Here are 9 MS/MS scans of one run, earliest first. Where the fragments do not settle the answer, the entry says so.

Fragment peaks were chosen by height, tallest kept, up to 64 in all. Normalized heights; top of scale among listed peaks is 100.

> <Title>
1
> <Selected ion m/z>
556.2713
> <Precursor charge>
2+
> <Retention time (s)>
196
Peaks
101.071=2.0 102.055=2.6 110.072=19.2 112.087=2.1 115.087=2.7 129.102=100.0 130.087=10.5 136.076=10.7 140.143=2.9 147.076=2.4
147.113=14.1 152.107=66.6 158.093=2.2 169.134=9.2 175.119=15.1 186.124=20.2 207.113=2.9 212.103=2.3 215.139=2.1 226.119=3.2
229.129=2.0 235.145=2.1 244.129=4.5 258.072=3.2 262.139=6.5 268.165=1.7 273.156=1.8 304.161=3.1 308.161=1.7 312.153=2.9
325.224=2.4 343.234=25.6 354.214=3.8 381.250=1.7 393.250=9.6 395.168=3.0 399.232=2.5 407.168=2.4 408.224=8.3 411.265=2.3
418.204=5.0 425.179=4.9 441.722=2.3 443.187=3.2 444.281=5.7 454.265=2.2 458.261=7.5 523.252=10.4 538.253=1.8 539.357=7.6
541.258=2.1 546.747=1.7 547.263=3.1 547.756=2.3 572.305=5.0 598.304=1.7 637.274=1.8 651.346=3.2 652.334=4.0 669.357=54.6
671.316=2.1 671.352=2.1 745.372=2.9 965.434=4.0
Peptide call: TQETGHK[+68.0262]DK (moderate, 75%) / anything else (very low, 25%)
Explained peaks:
129.102 y1-H2O
110.072 H immonium
147.113 y1
130.087 y1-NH3
458.261 y3
262.139 y2
244.129 y2-H2O
965.434 b8
652.334 y5
547.263 prec-H2O^2
102.055 E immonium
441.722 y7^2
547.756 prec-NH3^2
212.103 b2-H2O
101.071 Q immonium

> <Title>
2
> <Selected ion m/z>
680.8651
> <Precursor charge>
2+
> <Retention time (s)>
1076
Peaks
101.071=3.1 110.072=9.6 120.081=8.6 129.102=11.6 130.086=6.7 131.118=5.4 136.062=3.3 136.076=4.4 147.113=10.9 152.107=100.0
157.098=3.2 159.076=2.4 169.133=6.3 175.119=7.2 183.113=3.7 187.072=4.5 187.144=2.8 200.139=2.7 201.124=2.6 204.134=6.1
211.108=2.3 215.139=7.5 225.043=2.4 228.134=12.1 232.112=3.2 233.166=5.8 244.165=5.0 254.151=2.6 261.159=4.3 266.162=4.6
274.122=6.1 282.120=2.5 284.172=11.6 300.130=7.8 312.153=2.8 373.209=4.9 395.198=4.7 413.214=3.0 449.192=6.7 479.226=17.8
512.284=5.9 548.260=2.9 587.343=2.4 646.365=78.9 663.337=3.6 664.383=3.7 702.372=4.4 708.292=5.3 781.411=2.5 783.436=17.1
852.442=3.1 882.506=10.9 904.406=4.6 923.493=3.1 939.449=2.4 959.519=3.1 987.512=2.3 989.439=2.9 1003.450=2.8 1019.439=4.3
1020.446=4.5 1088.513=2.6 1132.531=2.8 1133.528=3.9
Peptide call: no confident match

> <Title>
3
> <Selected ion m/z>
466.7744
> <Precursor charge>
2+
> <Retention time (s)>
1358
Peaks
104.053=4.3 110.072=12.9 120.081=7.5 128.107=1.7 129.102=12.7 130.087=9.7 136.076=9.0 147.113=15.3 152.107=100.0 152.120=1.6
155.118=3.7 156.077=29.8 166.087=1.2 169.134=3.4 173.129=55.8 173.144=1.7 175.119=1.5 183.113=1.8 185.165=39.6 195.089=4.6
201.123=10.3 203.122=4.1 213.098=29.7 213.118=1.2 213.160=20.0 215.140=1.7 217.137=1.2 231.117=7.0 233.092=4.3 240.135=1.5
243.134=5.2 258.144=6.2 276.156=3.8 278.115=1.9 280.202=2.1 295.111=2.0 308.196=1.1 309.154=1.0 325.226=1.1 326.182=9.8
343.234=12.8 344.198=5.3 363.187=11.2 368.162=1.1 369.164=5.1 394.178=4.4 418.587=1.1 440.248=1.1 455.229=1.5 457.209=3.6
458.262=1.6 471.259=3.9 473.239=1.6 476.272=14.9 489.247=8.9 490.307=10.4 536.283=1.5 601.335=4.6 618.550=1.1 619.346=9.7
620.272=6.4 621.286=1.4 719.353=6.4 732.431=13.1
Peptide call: SIIEFK[+68.0262]K (high, 90%)
PTMs: crotonylation on K6; Calculated monoisotopic mass: 931.5379 Da; Error: -3.9 ppm; Cleavages seen: 5 of 6
Explained peaks:
173.129 a2
147.113 y1
732.431 y5
343.234 y2
129.102 y1-H2O
490.307 y3
201.123 b2
619.346 y4
130.087 y1-NH3
120.081 F immonium
601.335 y4-H2O
183.113 b2-H2O
458.262 prec-NH3^2
473.239 internal EFK[+68.0262]
455.229 internal EFK[+68.0262]-H2O
325.226 y2-H2O

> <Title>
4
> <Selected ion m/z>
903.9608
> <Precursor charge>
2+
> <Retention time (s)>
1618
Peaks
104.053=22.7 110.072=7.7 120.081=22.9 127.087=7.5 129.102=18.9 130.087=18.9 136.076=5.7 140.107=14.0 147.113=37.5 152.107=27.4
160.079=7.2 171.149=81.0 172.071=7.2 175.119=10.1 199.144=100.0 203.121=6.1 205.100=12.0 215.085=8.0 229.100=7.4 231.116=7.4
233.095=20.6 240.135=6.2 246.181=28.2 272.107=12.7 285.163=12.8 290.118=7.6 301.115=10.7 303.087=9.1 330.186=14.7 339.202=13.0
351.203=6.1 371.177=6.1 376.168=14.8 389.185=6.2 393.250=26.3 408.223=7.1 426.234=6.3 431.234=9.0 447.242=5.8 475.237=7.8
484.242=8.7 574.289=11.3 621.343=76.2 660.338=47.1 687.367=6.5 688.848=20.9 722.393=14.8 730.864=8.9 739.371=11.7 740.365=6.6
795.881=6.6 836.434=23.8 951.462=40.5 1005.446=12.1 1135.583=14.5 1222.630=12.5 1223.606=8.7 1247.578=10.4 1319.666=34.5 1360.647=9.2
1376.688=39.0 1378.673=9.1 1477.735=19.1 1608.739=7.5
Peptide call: no confident match

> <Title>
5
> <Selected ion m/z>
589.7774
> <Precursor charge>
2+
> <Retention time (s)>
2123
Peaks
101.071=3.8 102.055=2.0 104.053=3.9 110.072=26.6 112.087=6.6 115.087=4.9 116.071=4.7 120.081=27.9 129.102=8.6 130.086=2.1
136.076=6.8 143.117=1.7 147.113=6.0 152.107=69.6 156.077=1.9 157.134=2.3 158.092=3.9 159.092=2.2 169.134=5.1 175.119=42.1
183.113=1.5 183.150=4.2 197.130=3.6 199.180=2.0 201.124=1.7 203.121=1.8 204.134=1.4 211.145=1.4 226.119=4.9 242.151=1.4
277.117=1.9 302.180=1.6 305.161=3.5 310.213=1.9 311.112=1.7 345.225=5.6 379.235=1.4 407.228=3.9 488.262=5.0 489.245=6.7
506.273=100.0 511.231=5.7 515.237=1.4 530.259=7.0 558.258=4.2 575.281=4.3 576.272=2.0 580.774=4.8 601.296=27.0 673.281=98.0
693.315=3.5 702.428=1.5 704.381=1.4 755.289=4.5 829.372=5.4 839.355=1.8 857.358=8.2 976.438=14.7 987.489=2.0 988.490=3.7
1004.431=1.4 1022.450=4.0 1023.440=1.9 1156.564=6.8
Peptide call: no confident match

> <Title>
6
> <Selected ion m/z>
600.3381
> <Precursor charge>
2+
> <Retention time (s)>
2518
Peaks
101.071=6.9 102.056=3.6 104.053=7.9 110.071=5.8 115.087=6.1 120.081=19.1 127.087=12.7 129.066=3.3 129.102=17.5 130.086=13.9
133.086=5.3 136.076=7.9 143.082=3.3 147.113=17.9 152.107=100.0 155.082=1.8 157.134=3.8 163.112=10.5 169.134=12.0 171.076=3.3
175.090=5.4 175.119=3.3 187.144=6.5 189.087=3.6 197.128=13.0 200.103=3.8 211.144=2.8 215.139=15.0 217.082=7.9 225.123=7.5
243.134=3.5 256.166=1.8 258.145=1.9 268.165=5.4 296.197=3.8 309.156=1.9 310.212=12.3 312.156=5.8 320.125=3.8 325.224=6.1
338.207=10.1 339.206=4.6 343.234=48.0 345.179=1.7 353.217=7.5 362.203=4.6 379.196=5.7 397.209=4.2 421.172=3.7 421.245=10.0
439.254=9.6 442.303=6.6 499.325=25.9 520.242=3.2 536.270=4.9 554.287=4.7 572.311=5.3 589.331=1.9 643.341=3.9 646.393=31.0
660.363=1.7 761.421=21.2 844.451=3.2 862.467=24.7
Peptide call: no reliable match

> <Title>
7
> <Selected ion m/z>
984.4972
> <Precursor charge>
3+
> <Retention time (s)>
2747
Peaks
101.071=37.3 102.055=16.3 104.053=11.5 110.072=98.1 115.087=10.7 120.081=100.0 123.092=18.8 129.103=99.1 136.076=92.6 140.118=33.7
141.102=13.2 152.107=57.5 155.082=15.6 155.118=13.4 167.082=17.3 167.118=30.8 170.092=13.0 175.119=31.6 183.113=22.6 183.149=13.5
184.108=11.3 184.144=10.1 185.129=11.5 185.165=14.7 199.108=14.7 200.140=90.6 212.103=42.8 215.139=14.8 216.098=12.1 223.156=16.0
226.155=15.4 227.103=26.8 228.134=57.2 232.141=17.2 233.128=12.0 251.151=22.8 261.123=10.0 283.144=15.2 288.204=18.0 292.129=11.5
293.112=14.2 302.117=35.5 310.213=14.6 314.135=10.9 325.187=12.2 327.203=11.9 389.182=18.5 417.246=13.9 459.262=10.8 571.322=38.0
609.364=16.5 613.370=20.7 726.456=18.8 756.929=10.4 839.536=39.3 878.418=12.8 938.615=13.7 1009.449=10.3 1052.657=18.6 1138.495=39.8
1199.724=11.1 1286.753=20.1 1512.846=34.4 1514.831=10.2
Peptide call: not identified

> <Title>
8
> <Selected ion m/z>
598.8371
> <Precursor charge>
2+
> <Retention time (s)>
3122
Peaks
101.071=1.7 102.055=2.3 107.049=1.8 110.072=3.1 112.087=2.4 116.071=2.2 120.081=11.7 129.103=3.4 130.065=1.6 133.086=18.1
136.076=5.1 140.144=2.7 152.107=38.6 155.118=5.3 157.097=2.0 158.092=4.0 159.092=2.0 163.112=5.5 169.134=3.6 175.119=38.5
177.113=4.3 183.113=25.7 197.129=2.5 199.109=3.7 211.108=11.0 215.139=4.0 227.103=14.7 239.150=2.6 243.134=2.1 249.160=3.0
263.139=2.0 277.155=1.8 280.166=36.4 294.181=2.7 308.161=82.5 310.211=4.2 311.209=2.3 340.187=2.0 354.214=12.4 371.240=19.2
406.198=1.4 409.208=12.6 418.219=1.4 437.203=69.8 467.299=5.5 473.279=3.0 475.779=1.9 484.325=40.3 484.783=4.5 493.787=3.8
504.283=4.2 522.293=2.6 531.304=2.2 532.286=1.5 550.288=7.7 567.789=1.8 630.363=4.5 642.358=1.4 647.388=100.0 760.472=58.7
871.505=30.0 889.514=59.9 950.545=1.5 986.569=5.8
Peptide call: no reliable match

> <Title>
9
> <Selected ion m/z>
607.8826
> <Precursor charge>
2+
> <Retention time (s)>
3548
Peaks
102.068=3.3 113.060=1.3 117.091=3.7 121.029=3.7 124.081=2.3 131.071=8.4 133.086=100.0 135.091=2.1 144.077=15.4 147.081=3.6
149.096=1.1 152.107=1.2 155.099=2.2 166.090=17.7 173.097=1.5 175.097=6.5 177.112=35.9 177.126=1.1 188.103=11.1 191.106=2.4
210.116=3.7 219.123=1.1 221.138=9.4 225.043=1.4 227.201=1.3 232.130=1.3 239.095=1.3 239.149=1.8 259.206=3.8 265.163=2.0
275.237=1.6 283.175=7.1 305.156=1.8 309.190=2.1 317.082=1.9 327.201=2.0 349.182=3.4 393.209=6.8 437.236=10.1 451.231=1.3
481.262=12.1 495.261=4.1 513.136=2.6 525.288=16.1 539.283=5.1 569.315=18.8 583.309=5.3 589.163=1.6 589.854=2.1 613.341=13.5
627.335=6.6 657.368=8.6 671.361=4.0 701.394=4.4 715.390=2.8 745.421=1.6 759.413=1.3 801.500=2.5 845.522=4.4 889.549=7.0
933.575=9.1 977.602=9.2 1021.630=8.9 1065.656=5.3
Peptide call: unassigned

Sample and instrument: Sample from Escherichia coli. Whole-cell protein digested with trypsin; crotonyl-lysine peptides enriched with anti-crotonyl resin; nanoLC on a 15 cm C18 column with a 40 min gradient; NSI Q Exactive Plus MS/MS. Conditions of this sample: material: whole-cell protein; genotype: wild type; extract: crotonyl-lysine peptide enrichment. The protease here was trypsin. The experiment used HCD for fragmentation.